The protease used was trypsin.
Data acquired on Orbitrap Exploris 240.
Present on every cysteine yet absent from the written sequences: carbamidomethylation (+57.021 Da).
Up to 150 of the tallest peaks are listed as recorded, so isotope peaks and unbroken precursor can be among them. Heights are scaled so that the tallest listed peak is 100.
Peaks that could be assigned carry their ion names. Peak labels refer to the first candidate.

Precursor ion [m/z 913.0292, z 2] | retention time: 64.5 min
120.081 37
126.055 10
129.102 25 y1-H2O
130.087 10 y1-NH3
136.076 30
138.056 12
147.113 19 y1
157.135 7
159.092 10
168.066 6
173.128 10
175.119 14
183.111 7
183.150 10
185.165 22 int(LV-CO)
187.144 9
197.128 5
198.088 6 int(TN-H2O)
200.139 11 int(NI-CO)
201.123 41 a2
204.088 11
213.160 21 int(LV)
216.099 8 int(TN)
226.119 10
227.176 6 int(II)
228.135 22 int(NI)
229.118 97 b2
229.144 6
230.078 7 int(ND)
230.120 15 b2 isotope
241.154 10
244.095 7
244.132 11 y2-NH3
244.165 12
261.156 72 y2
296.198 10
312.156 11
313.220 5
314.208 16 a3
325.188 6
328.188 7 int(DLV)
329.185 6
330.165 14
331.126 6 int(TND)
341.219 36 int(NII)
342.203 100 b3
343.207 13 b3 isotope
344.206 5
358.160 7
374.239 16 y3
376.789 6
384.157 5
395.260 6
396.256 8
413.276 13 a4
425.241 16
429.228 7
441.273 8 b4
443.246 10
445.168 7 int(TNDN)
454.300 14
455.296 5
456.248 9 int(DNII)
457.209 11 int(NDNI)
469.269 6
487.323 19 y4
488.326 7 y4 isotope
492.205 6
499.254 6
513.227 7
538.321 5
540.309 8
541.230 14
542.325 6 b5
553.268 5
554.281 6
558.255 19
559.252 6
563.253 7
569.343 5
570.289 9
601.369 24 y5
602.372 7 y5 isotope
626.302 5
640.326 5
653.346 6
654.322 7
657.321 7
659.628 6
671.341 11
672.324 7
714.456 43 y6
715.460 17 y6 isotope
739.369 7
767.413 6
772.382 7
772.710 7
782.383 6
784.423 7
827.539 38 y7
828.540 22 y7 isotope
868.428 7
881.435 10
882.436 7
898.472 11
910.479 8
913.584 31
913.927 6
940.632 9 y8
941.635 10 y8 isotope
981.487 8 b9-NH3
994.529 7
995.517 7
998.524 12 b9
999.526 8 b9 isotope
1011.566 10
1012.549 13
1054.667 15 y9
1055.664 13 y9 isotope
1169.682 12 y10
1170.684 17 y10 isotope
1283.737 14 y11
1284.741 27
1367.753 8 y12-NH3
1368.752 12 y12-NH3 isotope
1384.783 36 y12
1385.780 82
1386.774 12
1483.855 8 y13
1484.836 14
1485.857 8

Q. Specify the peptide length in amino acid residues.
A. Residues: 16.

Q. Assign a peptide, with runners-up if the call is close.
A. {"LDLVTNDNIILNLINK": "near certain, 99%"}

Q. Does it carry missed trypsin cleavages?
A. None.

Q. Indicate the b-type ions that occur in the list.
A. b2, b3, b4, b5 and b9.

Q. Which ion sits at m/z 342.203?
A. Assignment for m/z 342.203: b3, i.e. the first 3 residues (LDL), charge 1+.